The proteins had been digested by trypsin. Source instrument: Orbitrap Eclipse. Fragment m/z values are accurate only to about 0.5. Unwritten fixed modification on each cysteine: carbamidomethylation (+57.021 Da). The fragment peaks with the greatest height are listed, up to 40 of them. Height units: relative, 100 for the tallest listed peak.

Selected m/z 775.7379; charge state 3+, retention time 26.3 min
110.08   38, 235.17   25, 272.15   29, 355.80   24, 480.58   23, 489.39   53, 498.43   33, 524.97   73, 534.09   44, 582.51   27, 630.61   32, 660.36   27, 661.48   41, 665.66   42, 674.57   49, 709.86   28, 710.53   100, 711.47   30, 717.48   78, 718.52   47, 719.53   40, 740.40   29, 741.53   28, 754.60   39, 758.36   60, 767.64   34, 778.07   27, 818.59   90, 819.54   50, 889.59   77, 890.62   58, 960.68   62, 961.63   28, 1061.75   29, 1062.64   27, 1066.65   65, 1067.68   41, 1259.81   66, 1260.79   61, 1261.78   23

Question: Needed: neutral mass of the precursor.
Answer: The m/z less the proton mass (1.00728), all multiplied by 3, is 2324.192 Da.

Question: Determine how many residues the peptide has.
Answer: Residue count: 23.

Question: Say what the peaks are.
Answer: y2 +PR = 272.15 | y6 = 660.36 | y7 +G = 717.48 | y8 +T = 818.59 | y9 +A = 889.59 | y10 +A = 960.68 | y11 +T = 1061.75 | y13 +PT = 1259.81 | y13^2+ = 630.61 | b2 +HP = 235.17 | b6 = 710.53 | b6^2+ = 355.80 | b9^2+ +PST = 498.43 | b10 +A = 1066.65 | b10^2+ = 534.09 | b15^2+ = 754.60 | b13-18^2+ = 674.57 | b14-18^2+ = 709.86 | b5 or b11^2+ = 582.51 | y20^3+ or y14^2+ = 665.66 | imm H = 110.08 | b6 iso1 = 711.47 | y7 iso1 = 718.52 | y8 iso1 = 819.54 | y10 iso1 = 961.63 | b10 iso1 = 1067.68 | y13 iso1 = 1260.79

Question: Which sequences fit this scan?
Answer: HPPLHQPSTAPTTAATGTSTVPR
Estimated probability: 0.99